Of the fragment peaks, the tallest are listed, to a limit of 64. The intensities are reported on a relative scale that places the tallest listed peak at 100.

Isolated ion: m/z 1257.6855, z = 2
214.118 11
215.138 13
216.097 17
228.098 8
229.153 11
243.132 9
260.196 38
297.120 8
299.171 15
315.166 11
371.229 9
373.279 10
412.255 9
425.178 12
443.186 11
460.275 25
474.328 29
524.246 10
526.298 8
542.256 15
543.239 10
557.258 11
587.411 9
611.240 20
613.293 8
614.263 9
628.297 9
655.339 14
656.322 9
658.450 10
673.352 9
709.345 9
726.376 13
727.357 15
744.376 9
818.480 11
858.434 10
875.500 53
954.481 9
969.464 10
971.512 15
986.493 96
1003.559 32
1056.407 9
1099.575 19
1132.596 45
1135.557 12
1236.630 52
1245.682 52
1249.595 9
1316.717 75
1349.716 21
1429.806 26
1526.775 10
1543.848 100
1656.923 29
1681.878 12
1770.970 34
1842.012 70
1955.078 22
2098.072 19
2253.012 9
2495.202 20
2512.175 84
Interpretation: VNTSSALANINLALEQGC[Carbamidomethyl]ALTLLK
Confidence: 99%
Other candidates: none
PTMs: carbamidomethylation on C18; Molecular formula: C108H188N30O36S; Theoretical neutral mass: 2513.3523 Da; Precursor mass error: +1.6 ppm; Bond coverage: 19 of 23; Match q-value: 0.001; Protein match: IQ motif containing GTPase activating protein 1 (Iqgap1, A0A8I6AJK7); Residues: 422-445; Taxon: Rattus norvegicus; Precursor neutral mass: 2513.356 Da
Ion assignments: 214.118 [b2]; 215.138 [internal LT]; 216.097 [internal NT]; 243.132 [internal LE]; 260.196 [y2]; 299.171 [internal LAN]; 315.166 [b3]; 373.279 [y3]; 412.255 [internal LANI]; 474.328 [y4]; 542.256 [b6-H2O]; 543.239 [b6-NH3]; 587.411 [y5]; 655.339 [b7-H2O]; 656.322 [b7-NH3]; 658.450 [y6]; 673.352 [b7]; 726.376 [b8-H2O]; 727.357 [b8-NH3]; 818.480 [y7]; 858.434 [b9]; 875.500 [y8]; 954.481 [b10-NH3]; 971.512 [b10]; 1003.559 [y9]; 1132.596 [y10]; 1245.682 [y11]; 1316.717 [y12]; 1429.806 [y13]; 1543.848 [y14]; 1656.923 [y15]; 1770.970 [y16]; 1842.012 [y17]; 1955.078 [y18]

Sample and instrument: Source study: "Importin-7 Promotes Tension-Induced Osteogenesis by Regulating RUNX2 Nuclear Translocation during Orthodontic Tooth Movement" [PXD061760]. The biological material was derived from Rattus norvegicus. Sample conditions: material: bone marrow mesenchymal stem cells (lysate); pull-down: IgG control; extract: immunoprecipitate. Protease: trypsin. The measurements were made on Q Exactive. Multiply charged fragments may be listed at their singly charged m/z, since the data were charge-deconvoluted.